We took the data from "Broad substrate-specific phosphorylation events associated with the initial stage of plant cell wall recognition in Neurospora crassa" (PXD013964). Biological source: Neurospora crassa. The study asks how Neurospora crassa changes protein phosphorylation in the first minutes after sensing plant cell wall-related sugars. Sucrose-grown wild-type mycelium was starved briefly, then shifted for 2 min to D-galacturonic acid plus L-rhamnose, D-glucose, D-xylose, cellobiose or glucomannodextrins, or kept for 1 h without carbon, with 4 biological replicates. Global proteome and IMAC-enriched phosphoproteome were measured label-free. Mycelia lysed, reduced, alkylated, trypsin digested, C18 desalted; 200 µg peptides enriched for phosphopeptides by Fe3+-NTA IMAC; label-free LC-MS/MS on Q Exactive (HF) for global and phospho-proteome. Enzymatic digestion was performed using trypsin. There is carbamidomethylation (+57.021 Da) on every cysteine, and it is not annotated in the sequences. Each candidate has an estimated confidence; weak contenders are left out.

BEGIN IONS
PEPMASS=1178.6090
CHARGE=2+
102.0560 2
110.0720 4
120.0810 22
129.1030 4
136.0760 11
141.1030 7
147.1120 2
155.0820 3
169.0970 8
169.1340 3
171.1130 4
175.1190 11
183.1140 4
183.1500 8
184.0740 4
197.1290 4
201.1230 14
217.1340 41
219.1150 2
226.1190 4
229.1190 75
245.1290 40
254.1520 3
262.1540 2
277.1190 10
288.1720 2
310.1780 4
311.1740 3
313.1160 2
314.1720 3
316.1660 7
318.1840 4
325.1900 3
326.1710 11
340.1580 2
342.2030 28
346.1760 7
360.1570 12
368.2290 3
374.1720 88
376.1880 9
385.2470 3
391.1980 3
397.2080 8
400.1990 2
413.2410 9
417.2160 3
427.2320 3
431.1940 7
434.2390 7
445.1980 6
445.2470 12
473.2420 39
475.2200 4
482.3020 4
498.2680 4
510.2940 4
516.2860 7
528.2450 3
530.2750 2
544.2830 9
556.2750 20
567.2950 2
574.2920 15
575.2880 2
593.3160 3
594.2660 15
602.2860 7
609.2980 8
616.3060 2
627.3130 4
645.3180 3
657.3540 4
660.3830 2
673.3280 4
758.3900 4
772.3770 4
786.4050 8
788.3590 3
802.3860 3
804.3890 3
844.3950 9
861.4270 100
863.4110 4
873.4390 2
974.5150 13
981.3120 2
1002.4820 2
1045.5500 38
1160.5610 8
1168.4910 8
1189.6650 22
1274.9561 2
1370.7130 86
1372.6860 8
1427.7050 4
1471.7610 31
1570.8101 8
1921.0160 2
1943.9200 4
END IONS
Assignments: 175.1190: y1 +R | 434.2390: y4 +STA | 594.2660: y5 +C | 861.4270: y8 +PAV | 974.5150: y9 +I | 1045.5500: y10 +A | 1370.7130: y13 +PLD | 1471.7610: y14 +T | 229.1190: b2 +VE | 342.2030: b3 +I | 413.2410: b4 +A | 510.2940: b5 +P | 786.4050: b7 +FE | 844.3950: y8-NH3 | 201.1230: a2 | 385.2470: a4 | 482.3020: a5 | 141.1030: AP-CO internal | 169.0970: AP internal | 171.1130: AV internal | 217.1340: PF-CO internal | 245.1290: PF internal | 277.1190: FE internal | 314.1720: EIA internal | 316.1660: APF internal | 326.1710: PLD internal | 374.1720: PFE internal | 376.1880: FEV internal | 397.2080: PLDA internal | 473.2420: PFEV internal | 574.2920: PFEVT internal | 102.0560: E immonium | 120.0810: F immonium
Best match: VEIAPFEVTPLDAIPAVCSTAR [high, 99%]
Mods: only the fixed ones
Chemical formula: C105H170N26O33S
Monoisotopic mass: 2355.2144 Da
Error: -4.7 ppm
Cleavages seen: 13 of 21
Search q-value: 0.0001
From protein: Beta-apo-4'-carotenal oxygenase (ylo-1, Q1K615)
Protein positions: 6-27
Taxon: Neurospora crassa
Precursor neutral mass: 2355.203 Da